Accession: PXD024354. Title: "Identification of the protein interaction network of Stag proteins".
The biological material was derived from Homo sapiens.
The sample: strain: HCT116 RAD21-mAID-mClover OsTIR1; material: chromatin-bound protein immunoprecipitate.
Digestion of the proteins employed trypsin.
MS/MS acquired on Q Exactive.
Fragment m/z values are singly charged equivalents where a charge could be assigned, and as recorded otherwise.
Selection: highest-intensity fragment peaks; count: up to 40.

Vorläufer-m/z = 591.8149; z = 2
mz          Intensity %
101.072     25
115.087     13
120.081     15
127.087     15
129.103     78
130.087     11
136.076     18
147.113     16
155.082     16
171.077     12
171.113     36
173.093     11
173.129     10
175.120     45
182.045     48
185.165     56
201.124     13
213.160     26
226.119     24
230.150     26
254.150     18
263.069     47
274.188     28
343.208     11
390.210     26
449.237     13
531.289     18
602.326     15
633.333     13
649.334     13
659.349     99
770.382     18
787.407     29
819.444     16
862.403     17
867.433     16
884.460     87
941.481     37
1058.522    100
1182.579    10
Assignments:
- y1, 175.120
- y2, 274.188
- y4, 531.289
- y5, 602.326
- y6, 659.349
- y7, 787.407
- y8, 884.460
- y9, 941.481
- b2, 171.113
- y7-NH3, 770.382
- y8-NH3, 867.433
- int. AGP, 226.119
- imm. Q, 101.072
Peptide: LGAGPQGAQEVR (confidence 0.99)
PTMs: none; Molecular formula: C49H83N17O17; Calculated monoisotopic mass: 1181.6153 Da; Precursor error: -0.0 ppm; Matched intensity: 42%; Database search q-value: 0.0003; Species: Homo sapiens; Neutral mass: 1181.615 Da; Stretches of unproven order: L1-G2, Q9-E10